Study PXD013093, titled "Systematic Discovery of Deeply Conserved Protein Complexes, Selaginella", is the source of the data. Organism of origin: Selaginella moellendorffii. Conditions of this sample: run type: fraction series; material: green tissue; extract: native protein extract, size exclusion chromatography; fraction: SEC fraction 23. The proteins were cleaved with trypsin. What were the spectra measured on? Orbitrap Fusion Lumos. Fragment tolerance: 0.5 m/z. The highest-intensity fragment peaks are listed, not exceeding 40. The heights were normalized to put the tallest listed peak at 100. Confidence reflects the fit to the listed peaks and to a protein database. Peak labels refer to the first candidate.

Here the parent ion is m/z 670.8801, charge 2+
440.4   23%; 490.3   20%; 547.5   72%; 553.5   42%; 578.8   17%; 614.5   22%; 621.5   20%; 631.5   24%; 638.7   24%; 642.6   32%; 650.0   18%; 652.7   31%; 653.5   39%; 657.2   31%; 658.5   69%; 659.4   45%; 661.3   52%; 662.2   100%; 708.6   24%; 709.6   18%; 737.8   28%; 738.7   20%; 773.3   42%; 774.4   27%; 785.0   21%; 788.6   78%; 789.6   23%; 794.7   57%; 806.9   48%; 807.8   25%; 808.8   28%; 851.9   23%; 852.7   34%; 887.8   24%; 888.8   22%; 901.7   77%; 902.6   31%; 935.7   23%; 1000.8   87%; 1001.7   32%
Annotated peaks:
490.3  y4
547.5  y5 +G
788.6  y7 +LQ
901.7  y8 +L
1000.8  y9 +V
614.5  y12 2+ +AGV
440.4  b5
553.5  b6 +L
794.7  b8 +LQ
851.9  b9 +G
638.7  a7
662.2  parent-H2O 2+
789.6  y7 isotope
902.6  y8 isotope
1001.7  y9 isotope
Plausible peptides: {"LAGVVLLQGGEER": "99%"}
Modifications: none; Calculated monoisotopic mass: 1339.7460 Da; Precursor mass error: -0.2 ppm; Share of listed intensity explained: 48%; Backbone bonds with an ion: 6 of 12; Residues the ladder does not order: A2-V4, L7-Q8, G10-R13